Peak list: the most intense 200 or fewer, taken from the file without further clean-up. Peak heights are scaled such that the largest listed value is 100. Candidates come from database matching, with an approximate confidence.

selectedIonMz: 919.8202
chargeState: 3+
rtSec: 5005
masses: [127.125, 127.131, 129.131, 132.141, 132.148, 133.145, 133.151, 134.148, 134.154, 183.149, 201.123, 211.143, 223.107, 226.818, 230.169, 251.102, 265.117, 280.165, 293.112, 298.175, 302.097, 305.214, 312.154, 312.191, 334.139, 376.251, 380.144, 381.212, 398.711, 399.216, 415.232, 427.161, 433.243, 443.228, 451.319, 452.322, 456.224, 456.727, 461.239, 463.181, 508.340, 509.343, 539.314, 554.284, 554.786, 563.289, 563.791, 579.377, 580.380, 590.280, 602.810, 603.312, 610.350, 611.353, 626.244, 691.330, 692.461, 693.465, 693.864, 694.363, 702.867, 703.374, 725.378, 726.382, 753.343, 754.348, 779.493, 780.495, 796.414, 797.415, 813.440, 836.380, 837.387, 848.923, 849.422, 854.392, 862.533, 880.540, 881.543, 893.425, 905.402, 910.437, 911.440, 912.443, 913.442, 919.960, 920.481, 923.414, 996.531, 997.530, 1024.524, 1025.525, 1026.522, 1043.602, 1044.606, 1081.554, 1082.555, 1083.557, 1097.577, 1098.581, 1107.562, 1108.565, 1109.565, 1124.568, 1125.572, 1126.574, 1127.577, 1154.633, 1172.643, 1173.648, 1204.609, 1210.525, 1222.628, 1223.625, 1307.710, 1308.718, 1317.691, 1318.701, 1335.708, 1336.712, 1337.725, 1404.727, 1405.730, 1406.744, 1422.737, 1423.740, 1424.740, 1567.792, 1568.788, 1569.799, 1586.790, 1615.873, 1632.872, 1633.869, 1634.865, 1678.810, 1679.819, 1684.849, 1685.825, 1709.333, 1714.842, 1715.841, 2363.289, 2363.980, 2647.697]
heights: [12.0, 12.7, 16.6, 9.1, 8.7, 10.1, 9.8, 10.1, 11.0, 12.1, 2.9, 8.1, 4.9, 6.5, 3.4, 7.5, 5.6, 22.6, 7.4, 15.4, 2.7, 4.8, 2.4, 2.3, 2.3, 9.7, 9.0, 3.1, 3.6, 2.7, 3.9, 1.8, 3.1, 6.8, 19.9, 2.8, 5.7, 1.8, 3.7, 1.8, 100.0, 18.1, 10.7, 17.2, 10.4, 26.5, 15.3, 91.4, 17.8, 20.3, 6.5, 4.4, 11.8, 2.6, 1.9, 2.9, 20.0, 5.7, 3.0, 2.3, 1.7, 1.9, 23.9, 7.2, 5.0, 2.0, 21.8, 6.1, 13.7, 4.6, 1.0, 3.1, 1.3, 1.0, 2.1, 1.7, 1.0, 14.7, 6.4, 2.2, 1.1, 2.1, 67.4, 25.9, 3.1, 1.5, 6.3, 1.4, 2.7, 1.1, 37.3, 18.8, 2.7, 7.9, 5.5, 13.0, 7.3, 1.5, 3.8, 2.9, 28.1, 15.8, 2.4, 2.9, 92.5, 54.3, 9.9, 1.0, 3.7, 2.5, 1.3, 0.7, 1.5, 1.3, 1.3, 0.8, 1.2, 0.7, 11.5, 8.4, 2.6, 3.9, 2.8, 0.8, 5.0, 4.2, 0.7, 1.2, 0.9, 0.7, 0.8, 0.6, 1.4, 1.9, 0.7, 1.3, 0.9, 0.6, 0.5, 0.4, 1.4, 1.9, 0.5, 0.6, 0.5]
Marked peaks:
451.32  y1+
508.34  y2+
579.38  y3+
692.46  y4+
779.49  y5+
880.54  y6+
1043.60  y7+
1172.64  y8+
1632.87  y12+
376.25  b1+
539.31  b2+
610.35  b3+
725.38  b4+
796.41  b5+
911.44  b6+
1024.52  b7+
1125.57  b8+
1222.63  b9+
1335.71  b10+
1422.74  b11+
1714.84  b13+
862.53  y6-H2O+
1154.63  y8-H2O+
702.87  y10-H2O++
893.43  b6-H2O+
1107.56  b8-H2O+
1204.61  b9-H2O+
1317.69  b10-H2O+
1404.73  b11-H2O+
1567.79  b12-H2O+
996.53  a7+
1097.58  a8+
1307.71  a10+
183.15  internal PI-CO
201.12  internal IS
211.14  internal PI
223.11  internal SY-CO
251.10  internal SY
265.12  internal YT
280.17  internal PIS-H2O
293.11  internal YE
298.18  internal PIS
302.10  internal DAD
312.19  internal LTP
380.14  internal SYE
461.24  internal PISY
590.28  internal PISYE
753.34  internal PISYEY
305.21  intact tag
127.13  reporter ion
127.13  reporter ion
129.13  reporter ion
132.14  reporter ion
132.15  reporter ion
133.15  reporter ion
133.15  reporter ion
134.15  reporter ion
134.15  reporter ion
452.32  y1+ M+1
509.34  y2+ M+1
580.38  y3+ M+1
611.35  b3+ M+1
693.47  y4+ M+1
703.37  y10-H2O++ M+1
726.38  b4+ M+1
754.35  internal PISYEY M+1
780.50  y5+ M+1
797.42  b5+ M+1
881.54  y6+ M+1
912.44  b6+ M+1
913.44  b6+ M+2
997.53  a7+ M+1
1025.53  b7+ M+1
1026.52  b7+ M+2
1044.61  y7+ M+1
1098.58  a8+ M+1
1108.57  b8-H2O+ M+1
1109.57  b8-H2O+ M+2
1126.57  b8+ M+1
1127.58  b8+ M+2
1173.65  y8+ M+1
1223.63  b9+ M+1
1308.72  a10+ M+1
1318.70  b10-H2O+ M+1
1336.71  b10+ M+1
1337.73  b10+ M+2
1405.73  b11-H2O+ M+1
1406.74  b11-H2O+ M+2
1423.74  b11+ M+1
1424.74  b11+ M+2
1568.79  b12-H2O+ M+1
1569.80  b12-H2O+ M+2
1633.87  y12+ M+1
1634.87  y12+ M+2
1715.84  b13+ M+1
Candidate: (tmtpro)-AYADADLTPISYEYTSLAGK(tmtpro)
How sure: secure
Other contenders: none
Elemental formula: C113[13C]14H195N23[15N]4O40 | Monoisotopic mass: 2756.4406 Da | Precursor error: -0.7 ppm | Explained intensity: 85% | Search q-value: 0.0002 | Measured neutral mass: 2756.439 Da

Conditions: organism=Bdellovibrio bacteriovorus HD100. Recorded for this sample: strain: HD100 and K-12 MG1655; material: cell pellet; genotype: wild type; medium: Ca/HEPES buffer. The proteins were cleaved with trypsin. The peptides were measured on Orbitrap Fusion Lumos.